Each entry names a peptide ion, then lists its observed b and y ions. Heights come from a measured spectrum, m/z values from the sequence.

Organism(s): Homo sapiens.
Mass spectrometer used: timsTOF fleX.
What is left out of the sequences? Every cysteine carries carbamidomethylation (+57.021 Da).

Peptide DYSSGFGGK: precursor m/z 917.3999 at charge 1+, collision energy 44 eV
465.25	66	y5
510.18	31	b5
552.28	100	y6
639.31	37	y7
771.29	35	b8
802.37	24	y8

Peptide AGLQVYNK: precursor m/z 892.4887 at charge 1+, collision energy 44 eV
261.16	72	y2
424.22	26	y3
469.28	96	b5
523.29	62	y4
632.34	91	b6
651.35	42	y5
746.38	100	b7
764.43	43	y6
821.45	54	y7

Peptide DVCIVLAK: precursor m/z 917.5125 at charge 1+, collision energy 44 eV
375.13	100	b3
430.30	13	y4
488.22	75	b4
587.29	95	b5
700.37	75	b6
703.42	65	y6
802.49	13	y7

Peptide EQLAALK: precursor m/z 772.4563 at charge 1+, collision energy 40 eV
331.23	46	y3
402.27	59	y4
442.23	42	b4
513.27	100	b5
515.36	62	y5
626.35	62	b6

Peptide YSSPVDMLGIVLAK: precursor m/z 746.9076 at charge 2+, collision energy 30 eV
331.23	35	y3
430.30	93	y4
534.26	32	b5
600.41	94	y6
649.28	9	b6
713.49	67	y7
780.32	17	b7
844.53	50	y8
893.41	49	b8
959.56	48	y9
1058.63	49	y10
1063.51	63	b10
1155.68	100	y11
1162.58	34	b11
1242.71	31	y12
1329.74	32	y13

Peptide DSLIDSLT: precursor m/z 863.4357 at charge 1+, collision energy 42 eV
316.15	54	b3
429.23	100	b4
435.21	26	y4
544.26	57	b5
548.29	11	y5
631.29	92	b6
661.38	34	y6
744.38	39	b7

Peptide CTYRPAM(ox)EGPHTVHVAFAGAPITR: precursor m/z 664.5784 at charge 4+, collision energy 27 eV
262.09	11	b2
486.30	77	y4
541.72	100	b9^2
557.34	47	y5
581.25	91	b4
614.36	78	y6
685.40	41	y7
709.30	81	b12^2
749.34	40	b6
758.84	56	b13^2
827.37	75	b14^2
832.47	79	y8
876.90	53	b15^2
903.50	44	y9
912.42	66	b16^2
985.95	68	b17^2
1025.42	44	b8

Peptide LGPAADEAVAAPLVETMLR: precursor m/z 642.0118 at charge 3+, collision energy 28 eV
515.29	86	y9^2
520.29	57	y4
748.40	19	y6
824.41	48	b9
861.49	19	y7
895.45	31	b10
958.54	37	y8
966.49	100	b11
1029.58	9	y9

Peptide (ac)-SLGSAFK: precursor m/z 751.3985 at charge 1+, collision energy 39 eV
300.16	39	b3
365.22	100	y3
452.25	86	y4
458.22	51	b5
605.29	79	b6

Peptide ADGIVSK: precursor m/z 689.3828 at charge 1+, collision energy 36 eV
234.14	88	y2
333.21	66	y3
357.18	79	b4
456.25	82	b5
503.32	100	y5
543.28	61	b6
618.35	38	y6

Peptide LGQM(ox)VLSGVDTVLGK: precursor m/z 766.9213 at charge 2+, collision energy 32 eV
299.17	60	b3
317.22	46	y3
416.29	48	y4
446.21	99	b4
517.33	31	y5
545.28	48	b5
632.36	34	y6
658.36	29	b6
745.39	24	b7
788.45	100	y8
802.41	30	b8
875.48	41	y9
901.48	22	b9
988.57	48	y10
1016.51	24	b10
1087.64	38	y11
1117.56	23	b11
1216.62	35	b12

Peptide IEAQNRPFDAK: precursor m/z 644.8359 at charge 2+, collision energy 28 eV
218.15	91	y2
314.17	62	b3
577.30	100	y5
975.50	70	y8
1071.52	38	b9
1175.58	83	y10

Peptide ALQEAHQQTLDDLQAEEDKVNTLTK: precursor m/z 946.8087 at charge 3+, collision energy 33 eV
442.23	43	b4
513.27	85	b5
796.39	53	b14^2
859.93	68	y15^2
918.53	17	y8
1047.57	22	y9
1095.05	100	y19^2
1199.10	55	y21^2
1247.65	41	y11